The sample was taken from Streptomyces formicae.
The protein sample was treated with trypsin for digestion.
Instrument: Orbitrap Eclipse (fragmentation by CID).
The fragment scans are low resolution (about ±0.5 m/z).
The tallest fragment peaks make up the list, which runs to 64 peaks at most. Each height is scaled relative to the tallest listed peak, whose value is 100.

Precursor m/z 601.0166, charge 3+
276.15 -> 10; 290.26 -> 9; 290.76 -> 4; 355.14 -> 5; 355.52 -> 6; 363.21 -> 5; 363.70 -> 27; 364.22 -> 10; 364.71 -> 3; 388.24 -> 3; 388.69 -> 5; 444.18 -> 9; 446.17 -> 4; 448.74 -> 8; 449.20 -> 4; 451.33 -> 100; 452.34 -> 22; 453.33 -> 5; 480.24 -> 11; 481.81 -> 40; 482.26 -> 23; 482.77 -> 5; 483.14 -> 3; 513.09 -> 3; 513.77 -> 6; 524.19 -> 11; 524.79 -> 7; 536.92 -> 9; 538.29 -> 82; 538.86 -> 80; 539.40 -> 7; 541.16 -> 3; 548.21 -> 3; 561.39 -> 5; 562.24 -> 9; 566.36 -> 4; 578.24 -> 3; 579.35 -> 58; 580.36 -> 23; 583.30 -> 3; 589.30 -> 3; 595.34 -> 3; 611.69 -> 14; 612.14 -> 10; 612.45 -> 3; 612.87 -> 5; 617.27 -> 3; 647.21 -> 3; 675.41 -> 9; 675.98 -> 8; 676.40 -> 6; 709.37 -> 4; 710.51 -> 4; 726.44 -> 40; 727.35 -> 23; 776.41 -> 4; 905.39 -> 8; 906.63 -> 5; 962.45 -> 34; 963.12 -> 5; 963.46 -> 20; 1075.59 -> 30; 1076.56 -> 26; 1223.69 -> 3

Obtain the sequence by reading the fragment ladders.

The 3+ precursor at m/z 601.0166 corresponds to a neutral mass of 1800.028 Da.

y ions, from the C-terminus, starting at water plus a proton (19.018):
y1 451.33: +432.31 = K(+304.21)
y2 579.35: +128.02 = Q
y3 726.44: +147.09 = F
From the last y ion to the whole peptide (MH+): 1074.60 = a gap of unknown composition

In the b series, reading runs from the N-terminus and begins at a proton (1.007):
b2 562.24: +561.23 = possibly A + W, or C(+57.02) + P, or E + Q, or R + T, after taking off the terminal +304.21
b3 675.41: +113.17 = L/I
b4 776.41: +101.00 = T
b5 905.39: +128.98 = E
b6 962.45: +57.06 = G
b7 1075.59: +113.14 = L/I
The gap from the last b ion to the whole peptide (MH+, less water) is 707.43, which corresponds to a gap of unknown composition

That gives [561.23 Da]LTEGLFQK(tmtpro); these steps do not settle the rest. Read L as L or I.

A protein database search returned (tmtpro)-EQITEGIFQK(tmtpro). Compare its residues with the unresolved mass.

The gap of 561.23 is (tmtpro)-EQ, calculated 561.308.
Whole peptide: calculated 1800.028 Da, measured 1800.028.

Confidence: very high
Explained peaks:
y2^2+: 290.26
y3^2+: 363.70
b5-H2O^2+: 444.18
y5^2+: 448.74
y1: 451.33
y1 isotope: 452.34
b6^2+: 481.81
b7^2+: 538.29
y2-H2O: 561.39
b2: 562.24
y2: 579.35
y2 isotope: 580.36
b8^2+ or y8-H2O^2+: 611.69
b3: 675.41
y3-NH3: 709.37
y3: 726.44
y3 isotope: 727.35
b4: 776.41
b5: 905.39
b6: 962.45
b7: 1075.59
b7 isotope: 1076.56